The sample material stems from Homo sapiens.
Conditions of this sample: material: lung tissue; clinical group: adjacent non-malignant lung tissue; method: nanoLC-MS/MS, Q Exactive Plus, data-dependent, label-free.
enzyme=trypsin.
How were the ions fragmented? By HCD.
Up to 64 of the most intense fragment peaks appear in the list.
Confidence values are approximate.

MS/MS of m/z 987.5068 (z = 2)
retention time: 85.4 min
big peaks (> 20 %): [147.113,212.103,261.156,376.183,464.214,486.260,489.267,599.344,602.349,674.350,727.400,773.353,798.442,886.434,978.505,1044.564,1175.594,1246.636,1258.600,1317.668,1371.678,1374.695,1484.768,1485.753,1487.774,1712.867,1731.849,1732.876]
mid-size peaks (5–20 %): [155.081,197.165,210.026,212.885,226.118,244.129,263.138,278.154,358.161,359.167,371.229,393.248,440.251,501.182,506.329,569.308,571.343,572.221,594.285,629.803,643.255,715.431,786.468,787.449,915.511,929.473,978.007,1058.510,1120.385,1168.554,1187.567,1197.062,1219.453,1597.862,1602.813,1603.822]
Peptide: KIEDLGAAMEEALILDNK selected as M+1 (fairly confident)
Monoisotopic mass: 1972.0187 Da
Residues whose order the peaks leave open: K1-I2
Ion assignments:
y_1	147.113
y_2-NH3	244.129
y_2	261.156
IED internal	358.161
b_3	371.229
y_3	376.183
b_4	486.260
y_4	489.267
a_5	571.343
b_11^2	594.285
b_5	599.344
y_5	602.349
b_12^2	629.803
y_6	715.431
b_7	727.400
y_7	786.468
b_8	798.442
y_8	915.511
b_9	929.473
precursor-H2O^2	978.007
precursor-NH3^2	978.505
y_9	1044.564
b_10	1058.510
y_10	1175.594
b_11	1187.567
y_11	1246.636
b_12	1258.600
y_12	1317.668
b_13	1371.678
y_13	1374.695
b_14	1484.768
y_14	1487.774
b_15	1597.862
y_15	1602.813
y_15 13C	1603.822
b_16	1712.867
y_16	1731.849